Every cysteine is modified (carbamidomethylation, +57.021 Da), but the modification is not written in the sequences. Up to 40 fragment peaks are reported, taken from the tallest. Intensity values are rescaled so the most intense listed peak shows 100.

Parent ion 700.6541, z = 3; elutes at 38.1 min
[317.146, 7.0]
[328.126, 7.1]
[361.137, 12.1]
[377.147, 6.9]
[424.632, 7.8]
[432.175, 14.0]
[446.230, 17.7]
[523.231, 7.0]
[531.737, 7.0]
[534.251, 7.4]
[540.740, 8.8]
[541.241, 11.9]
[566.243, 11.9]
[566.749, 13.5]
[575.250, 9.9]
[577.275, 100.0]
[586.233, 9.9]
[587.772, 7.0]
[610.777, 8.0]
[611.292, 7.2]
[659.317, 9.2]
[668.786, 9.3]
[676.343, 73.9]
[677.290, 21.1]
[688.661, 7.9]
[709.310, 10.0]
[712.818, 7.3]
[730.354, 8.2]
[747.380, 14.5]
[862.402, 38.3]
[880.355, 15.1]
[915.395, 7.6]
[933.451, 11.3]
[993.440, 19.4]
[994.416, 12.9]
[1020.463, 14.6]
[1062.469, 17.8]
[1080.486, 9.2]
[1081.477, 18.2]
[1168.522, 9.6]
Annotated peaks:
- 446.230: y(4)
- 577.275: y(5) +M
- 676.343: y(6) +V
- 747.380: y(7) +A
- 862.402: y(8) +D
- 933.451: y(9) +A
- 1020.463: y(10) +S
- 880.355: b(7)
- 993.440: b(8) +L
- 1080.486: b(9) +S
- 540.740: b(9)++
- 677.290: b(12)++ +SAD
- 712.818: b(13)++ +A
- 659.317: y(6)-NH3
- 730.354: y(7)-NH3
- 1062.469: b(9)-H2O
- 531.737: b(9)-H2O++
- 575.250: b(10)-H2O++
- 610.777: b(11)-H2O++
- 361.137: internal SSAD
Match: FFEHFGDLSSADAVMNNAK
Estimated probability: 99%
Other possibilities: none
Mods: none; Chemical formula: C93H134N24O30S; Monoisotopic mass: 2098.9418 Da; Matched intensity: 69%; Measured neutral mass: 2098.940 Da

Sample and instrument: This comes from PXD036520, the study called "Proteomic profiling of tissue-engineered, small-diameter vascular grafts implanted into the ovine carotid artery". Sample: Ovis aries. Protein cleavage by trypsin. Acquisition was done on timsTOF Pro.